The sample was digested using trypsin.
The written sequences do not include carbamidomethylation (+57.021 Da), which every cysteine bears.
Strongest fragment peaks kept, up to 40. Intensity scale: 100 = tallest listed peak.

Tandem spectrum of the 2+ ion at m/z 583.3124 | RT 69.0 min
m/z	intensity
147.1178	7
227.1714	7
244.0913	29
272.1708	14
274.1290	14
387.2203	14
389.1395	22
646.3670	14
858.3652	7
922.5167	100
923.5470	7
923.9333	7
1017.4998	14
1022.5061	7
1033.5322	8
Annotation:
- 147.1178: y1
- 922.5167: y8
- 244.0913: b2
- 1033.5322: y9-H2O
Match: NEKELPPNPK
Match probability: 60%
Runners-up: nothing close
Measured neutral mass: 1164.610 Da